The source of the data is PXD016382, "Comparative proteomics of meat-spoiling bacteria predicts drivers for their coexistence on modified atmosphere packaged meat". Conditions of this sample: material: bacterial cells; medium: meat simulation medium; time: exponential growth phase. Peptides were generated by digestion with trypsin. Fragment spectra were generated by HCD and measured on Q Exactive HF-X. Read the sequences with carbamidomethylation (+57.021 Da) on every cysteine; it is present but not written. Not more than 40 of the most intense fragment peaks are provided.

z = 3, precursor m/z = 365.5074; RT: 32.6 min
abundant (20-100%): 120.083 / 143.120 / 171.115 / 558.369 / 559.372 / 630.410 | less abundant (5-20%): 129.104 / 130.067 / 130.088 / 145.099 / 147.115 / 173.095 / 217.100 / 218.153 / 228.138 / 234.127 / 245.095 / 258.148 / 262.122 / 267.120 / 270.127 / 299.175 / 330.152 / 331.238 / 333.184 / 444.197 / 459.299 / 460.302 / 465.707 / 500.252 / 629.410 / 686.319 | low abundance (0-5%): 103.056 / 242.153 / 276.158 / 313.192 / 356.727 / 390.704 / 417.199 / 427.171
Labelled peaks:
- 147.115: y(1)
- 276.158: y(2)
- 500.252: y(4)
- 686.319: y(6)
- 417.199: y(7)^2+
- 262.122: b(2)
- 129.104: y(1)-H2O
- 130.088: y(1)-NH3
- 258.148: y(2)-H2O
- 465.707: y(8)-NH3^2+
- 245.095: b(2)-NH3
- 234.127: a(2)
- 120.083: F immonium
First choice: FNFGESHEK (0.99)
PTMs: none | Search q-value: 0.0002 | Taxon: Carnobacterium maltaromaticum
Probably co-isolated: VAVGAIAK/2 at m/z 364.74, with b(2) 171.115, y(2) 218.153, y(3) 331.238, y(5) 459.299, y(6) 558.369, y(7) 629.410